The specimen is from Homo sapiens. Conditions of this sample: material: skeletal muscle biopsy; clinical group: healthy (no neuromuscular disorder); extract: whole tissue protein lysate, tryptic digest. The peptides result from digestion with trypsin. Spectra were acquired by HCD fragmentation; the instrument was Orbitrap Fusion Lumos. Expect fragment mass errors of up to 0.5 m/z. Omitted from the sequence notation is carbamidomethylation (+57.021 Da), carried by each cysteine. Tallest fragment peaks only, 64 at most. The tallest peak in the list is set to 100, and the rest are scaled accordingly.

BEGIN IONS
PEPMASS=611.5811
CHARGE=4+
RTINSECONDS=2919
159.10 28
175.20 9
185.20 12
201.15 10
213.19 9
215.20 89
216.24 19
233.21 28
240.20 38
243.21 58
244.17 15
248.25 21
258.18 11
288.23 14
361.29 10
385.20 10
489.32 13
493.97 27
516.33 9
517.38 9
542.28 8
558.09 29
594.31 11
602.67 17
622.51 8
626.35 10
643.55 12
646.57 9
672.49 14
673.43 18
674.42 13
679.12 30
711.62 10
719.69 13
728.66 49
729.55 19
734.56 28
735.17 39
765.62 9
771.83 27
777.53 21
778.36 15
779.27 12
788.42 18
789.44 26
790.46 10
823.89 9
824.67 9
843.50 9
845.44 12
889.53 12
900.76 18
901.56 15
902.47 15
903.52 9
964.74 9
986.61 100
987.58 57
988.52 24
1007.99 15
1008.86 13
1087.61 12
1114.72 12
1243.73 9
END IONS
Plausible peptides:
  IEWSKNETVIEKPTDALQITK (99%)
PTMs: none
Elemental formula: C109H179N27O36
Calculated monoisotopic mass: 2442.3006 Da
Matched intensity: 53%
Annotated peaks: {"159.10": "imm. W", "215.20": "a2", "243.21": "b2", "248.25": "y2", "361.29": "y3", "489.32": "y4", "493.97": "y9++", "516.33": "b4", "558.09": "y10++", "622.51": "y11++", "626.35": "b5-H2O", "673.43": "y6", "679.12": "y12++", "728.66": "y13++", "788.42": "y7", "843.50": "y15++", "889.53": "y8", "900.76": "y16++", "964.74": "y17++", "986.61": "y9", "987.58": "y9 M+1", "1007.99": "y18++", "1087.61": "b9", "1114.72": "y10", "1243.73": "y11"}